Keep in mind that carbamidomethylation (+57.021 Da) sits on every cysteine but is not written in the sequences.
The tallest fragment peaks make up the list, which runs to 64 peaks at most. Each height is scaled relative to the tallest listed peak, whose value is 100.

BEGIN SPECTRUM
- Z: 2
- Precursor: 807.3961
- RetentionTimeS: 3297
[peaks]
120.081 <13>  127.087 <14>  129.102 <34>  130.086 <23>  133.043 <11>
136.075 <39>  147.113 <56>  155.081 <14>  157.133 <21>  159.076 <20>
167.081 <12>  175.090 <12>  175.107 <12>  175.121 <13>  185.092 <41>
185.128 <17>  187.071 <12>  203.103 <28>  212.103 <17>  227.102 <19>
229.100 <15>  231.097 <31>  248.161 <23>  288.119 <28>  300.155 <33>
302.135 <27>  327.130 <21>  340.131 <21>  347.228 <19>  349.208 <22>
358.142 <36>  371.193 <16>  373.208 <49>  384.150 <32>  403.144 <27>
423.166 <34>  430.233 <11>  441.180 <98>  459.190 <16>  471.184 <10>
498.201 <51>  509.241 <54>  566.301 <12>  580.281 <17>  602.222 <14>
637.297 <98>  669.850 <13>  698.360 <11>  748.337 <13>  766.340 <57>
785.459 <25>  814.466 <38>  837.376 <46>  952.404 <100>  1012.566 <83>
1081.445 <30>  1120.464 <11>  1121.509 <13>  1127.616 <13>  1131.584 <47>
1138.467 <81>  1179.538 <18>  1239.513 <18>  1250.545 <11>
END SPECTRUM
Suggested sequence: MSGPNDPTPEQISLK [99%]
Mods: none
Monoisotopic mass: 1612.7767 Da
Precursor error: +0.6 ppm
Backbone bonds with an ion: 6 of 14
Protein: Nucleotide-binding protein 35 (GL50803_0015324, A0A644F0Z2)
Position in protein: 31-45
Fragment matches:
mz,ion
129.102,y1-H2O
130.086,y1-NH3
147.113,y1
347.228,y3
602.222,b6
669.850,y12++
698.360,y13++
814.466,y7
1012.566,y9
1250.545,b12-NH3

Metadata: Sample origin: Giardia lamblia ATCC 50803. Experimental condition: material: trophozoite cells; medium: TYI-S-33; strain: WB-C6; genotype: parental, metronidazole sensitive. The protease used was trypsin. Spectra were recorded on Q Exactive Plus using HCD fragmentation.